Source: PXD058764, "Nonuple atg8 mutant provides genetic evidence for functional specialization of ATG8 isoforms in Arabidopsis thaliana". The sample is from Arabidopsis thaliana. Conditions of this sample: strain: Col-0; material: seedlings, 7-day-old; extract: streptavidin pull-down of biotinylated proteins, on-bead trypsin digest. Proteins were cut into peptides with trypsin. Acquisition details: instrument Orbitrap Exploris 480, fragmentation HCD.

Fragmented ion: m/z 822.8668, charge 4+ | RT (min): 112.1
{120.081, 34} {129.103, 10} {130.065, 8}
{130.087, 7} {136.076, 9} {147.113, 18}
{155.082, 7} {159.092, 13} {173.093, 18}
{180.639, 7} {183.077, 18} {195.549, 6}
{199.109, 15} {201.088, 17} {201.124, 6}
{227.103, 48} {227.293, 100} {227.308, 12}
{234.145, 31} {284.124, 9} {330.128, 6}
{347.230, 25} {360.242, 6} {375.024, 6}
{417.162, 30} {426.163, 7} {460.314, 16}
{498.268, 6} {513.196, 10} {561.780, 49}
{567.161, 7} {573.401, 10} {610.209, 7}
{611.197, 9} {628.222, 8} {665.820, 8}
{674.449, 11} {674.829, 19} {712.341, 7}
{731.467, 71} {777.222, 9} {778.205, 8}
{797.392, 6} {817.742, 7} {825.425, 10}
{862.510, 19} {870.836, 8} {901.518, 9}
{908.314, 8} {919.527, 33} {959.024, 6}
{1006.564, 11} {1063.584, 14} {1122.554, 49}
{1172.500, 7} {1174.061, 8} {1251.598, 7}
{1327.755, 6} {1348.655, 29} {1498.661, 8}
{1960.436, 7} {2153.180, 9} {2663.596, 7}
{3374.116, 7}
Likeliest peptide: EAENSDC[Methylthio]LQGFQVC[Methylthio]HSLGGGTGSGMGTLLISK
Estimated probability: 90%
Formula: C134H218N38O48S5
Calculated mass: 3287.4389 Da
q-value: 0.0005
Neutral mass: 3287.438 Da
Stretches of unproven order: E1-A2, N4-L8, Q9-T21
Annotated peaks: imm. F (120.081), y1-H2O (129.103), y1-NH3 (130.087), y1 (147.113), a2 (173.093), b2-H2O (183.077), b2 (201.088), int(SL) (201.124), y2 (234.145), b3 (330.128), y3 (347.230), b4-H2O (426.163), y4 (460.314), b5-H2O (513.196), y5 (573.401), b6-H2O (628.222), y6 (674.449), y7 (731.467), b7-H2O (777.222), b7-NH3 (778.205), y8 (862.510), y9-H2O (901.518), b8 (908.314), y9 (919.527), y10 (1006.564), y11 (1063.584)